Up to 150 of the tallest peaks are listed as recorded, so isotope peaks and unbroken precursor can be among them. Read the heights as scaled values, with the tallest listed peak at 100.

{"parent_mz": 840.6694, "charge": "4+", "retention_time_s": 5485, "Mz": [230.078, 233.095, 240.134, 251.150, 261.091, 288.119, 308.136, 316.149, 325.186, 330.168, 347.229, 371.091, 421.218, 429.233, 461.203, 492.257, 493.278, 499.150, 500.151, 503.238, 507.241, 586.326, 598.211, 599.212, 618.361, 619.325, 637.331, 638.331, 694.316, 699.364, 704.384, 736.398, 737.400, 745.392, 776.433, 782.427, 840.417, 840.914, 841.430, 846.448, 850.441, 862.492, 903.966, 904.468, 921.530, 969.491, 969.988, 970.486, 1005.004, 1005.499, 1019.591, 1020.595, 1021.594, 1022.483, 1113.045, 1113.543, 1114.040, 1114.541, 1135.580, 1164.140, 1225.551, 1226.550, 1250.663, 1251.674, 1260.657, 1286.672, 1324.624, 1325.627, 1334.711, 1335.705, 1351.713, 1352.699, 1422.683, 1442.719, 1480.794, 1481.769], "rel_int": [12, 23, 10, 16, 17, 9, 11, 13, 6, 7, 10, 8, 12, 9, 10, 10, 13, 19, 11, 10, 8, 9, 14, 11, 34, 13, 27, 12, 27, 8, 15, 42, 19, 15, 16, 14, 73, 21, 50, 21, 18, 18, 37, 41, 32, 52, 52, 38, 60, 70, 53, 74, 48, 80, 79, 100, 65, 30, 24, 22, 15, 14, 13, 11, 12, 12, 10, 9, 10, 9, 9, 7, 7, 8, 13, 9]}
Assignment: HLLESGVNDGLSEAMDELDAVQREYQLTVK
Probability correct: 90%
Chemical formula: C143H231N39O52S; Explained intensity: 52%; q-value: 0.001; Protein: Kinetochore protein NDC80 homolog (Ndc80, Q9D0F1); Residues: 540-569; Species: Mus musculus; Measured neutral mass: 3358.648 Da; Stretches of unproven order: H1-L2, L3-E4, S5-G6, D9-G10, S12-E13, E17-L27, T28-K30
Peak labels: 230.078 (internal ND) | 251.150 (b2) | 288.119 (internal SEA) | 330.168 (internal LES) | 347.229 (y3) | 493.278 (b4) | 503.238 (b10-NH3^2) | 619.325 (b6-H2O) | 637.331 (b6) | 638.331 (b6 13C) | 736.398 (b7) | 737.400 (b7 13C) | 846.448 (y14^2) | 850.441 (b8) | 903.966 (y15^2) | 904.468 (y15^2 13C) | 969.491 (y16^2) | 969.988 (y16^2 13C) | 970.486 (y16^2 13C2) | 1005.004 (y17^2) | 1005.499 (y17^2 13C) | 1022.483 (b10) | 1113.045 (y19^2) | 1113.543 (y19^2 13C) | 1114.040 (y19^2 13C2) | 1114.541 (y19^2 13C3) | 1135.580 (b11) | 1422.683 (b14)

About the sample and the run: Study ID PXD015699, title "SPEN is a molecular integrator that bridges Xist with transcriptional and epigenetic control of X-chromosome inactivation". The sample was prepared from Mus musculus. Recorded for this sample: material: nuclear extract; extract: GFP-trap immunoprecipitate. Proteolytic enzyme: trypsin. Acquisition: HCD on Q Exactive HF-X.